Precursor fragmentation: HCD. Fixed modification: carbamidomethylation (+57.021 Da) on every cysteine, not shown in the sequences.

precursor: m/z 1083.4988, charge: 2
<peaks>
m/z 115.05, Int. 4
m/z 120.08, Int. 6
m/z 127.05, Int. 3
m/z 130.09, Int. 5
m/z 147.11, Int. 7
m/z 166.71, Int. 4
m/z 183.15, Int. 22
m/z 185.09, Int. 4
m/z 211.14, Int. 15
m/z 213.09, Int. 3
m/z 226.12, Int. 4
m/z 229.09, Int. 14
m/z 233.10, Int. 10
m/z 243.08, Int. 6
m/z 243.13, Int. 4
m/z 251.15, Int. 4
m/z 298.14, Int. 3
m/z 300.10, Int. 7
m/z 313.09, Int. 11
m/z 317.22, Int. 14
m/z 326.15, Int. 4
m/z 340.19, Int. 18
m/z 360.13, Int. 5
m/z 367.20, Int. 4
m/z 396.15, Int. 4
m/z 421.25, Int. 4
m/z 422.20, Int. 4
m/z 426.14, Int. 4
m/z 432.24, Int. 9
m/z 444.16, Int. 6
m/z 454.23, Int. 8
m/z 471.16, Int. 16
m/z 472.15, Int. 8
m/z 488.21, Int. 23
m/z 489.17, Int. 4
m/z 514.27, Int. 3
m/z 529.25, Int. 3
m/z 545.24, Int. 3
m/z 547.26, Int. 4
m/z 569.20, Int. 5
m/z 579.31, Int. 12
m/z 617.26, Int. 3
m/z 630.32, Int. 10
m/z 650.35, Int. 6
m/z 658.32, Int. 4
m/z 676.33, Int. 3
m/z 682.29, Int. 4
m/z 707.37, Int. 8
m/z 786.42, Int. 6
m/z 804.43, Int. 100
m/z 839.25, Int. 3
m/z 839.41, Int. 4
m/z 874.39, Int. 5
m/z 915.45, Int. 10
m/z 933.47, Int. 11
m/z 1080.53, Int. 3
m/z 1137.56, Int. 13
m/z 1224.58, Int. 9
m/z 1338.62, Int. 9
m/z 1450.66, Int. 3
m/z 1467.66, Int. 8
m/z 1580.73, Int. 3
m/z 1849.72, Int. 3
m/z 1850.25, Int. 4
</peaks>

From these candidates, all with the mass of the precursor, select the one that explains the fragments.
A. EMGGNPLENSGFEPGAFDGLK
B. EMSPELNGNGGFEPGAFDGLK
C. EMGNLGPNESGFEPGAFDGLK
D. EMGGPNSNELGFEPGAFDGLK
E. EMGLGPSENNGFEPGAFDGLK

A, i.e. EMGGNPLENSGFEPGAFDGLK.

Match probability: 99%
Assigned peaks: y1 147.11, y3 317.22, y4 432.24, y5 579.31, y6 650.35, y7 707.37, y8 804.43, y9 933.47, y10 1080.53, y11 1137.56, y12 1224.58, y13 1338.62, y14 1467.66, y15 1580.73, y16²⁺ 839.41, b5 489.17, y1-NH3 130.09, y8-H2O 786.42, y9-H2O 915.45, y14-NH3 1450.66, b2-H2O 243.08, b3-H2O 300.10, b5-H2O 471.16, b5-NH3 472.15, b6-NH3 569.20, b7-NH3 682.29, a2 233.10, int. GG 115.05, int. PL-CO 183.15, int. PL 211.14, int. PGA 226.12, int. GGN 229.09, int. LE 243.13, int. PLE 340.19, int. MGGN 360.13, int. NPLE 454.23, int. PGAFD 488.21, int. PGAFDG 545.24, F immonium 120.08